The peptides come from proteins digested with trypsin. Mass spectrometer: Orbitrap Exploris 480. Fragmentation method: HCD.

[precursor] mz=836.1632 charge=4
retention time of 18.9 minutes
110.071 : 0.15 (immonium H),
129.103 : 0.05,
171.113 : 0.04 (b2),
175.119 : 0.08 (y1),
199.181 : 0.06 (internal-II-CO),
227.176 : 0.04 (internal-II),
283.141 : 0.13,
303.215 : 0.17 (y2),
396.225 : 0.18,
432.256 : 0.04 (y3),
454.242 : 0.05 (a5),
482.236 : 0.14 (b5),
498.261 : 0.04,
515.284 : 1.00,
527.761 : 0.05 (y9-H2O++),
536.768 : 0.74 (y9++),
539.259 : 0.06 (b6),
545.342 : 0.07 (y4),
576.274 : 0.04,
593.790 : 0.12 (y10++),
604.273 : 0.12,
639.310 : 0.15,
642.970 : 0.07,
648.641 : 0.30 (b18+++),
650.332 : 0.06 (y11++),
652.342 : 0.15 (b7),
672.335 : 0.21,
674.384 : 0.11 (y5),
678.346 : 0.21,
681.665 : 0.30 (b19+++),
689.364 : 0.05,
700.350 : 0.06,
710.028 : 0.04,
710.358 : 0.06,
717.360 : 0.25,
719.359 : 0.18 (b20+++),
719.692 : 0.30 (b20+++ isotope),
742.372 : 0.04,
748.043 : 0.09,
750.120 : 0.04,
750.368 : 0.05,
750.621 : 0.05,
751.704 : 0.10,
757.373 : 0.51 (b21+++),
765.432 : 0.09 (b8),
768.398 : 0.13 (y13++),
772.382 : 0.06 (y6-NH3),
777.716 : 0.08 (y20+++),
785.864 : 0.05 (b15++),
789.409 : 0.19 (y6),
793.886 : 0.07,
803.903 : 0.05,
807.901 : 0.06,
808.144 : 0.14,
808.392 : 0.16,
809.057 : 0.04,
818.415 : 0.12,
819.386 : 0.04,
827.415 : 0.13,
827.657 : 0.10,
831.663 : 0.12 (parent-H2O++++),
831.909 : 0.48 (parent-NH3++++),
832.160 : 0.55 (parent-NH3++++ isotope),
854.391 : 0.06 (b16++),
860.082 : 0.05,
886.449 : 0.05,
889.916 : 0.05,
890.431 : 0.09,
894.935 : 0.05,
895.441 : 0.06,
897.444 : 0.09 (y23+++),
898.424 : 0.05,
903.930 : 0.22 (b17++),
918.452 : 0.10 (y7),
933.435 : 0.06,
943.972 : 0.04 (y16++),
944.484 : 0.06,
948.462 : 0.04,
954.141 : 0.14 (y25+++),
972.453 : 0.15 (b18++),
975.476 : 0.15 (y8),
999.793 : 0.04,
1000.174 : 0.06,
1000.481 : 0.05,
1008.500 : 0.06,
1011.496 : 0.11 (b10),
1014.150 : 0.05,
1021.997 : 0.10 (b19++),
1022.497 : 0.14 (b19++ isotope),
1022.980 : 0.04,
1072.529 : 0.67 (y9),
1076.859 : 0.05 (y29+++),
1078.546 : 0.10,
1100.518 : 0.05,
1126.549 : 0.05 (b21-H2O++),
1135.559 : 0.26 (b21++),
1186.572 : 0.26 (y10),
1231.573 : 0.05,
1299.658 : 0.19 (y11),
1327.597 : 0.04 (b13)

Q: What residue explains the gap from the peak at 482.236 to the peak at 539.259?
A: The gap equals 57.023 and corresponds to glycine (G), which has a residue mass of 57.021.

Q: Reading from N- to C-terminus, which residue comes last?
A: Arginine, written R.

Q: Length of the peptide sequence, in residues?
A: It has 30 residues.

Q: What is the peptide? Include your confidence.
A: IGSSHGIIMDNSDKDHVHVLNPGEDEIEKR, 99%